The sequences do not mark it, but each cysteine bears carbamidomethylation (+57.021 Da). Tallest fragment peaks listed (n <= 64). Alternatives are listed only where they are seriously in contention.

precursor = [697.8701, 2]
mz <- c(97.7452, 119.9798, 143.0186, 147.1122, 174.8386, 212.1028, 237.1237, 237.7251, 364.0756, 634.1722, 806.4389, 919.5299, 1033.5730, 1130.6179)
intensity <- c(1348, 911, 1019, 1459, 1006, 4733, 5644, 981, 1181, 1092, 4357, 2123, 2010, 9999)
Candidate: TYPNILNFEGVK
Est. probability: 90%
Close rivals: none
PTMs: none | Chemical formula: C65H99N15O19 | Calculated monoisotopic mass: 1393.7242 Da | Precursor error: +1.1 ppm | Share of listed intensity explained: 80% | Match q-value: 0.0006 | Observed mass: 1393.726 Da
Fragment assignments:
147.1122 → y1
212.1028 → int. PN
237.1237 → a2
806.4389 → y7
919.5299 → y8
1033.5730 → y9
1130.6179 → y10

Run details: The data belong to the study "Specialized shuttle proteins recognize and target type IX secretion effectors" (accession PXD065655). Sample species: Flavobacterium johnsoniae. Cells cross-linked with DSSO, lysed in DDM, anti-GFP agarose pull-down, short SDS-PAGE stacking, in-gel trypsin digest; nanoLC C18 50 cm, Q Exactive Plus, data-dependent top-10 HCD, label-free quantification. Recorded for this sample: strain: CJ1827 (streptomycin-resistant derivative of ATCC 17061); material: cell lysate; medium: Casitone Yeast Extract (CYE); extract: anti-GFP co-immunoprecipitation after DSSO cross-linking. Proteolysis: trypsin. The mass spectrometer was Q Exactive Plus. Processing: isotope clusters collapsed and converted to charge 1; other peaks left as measured.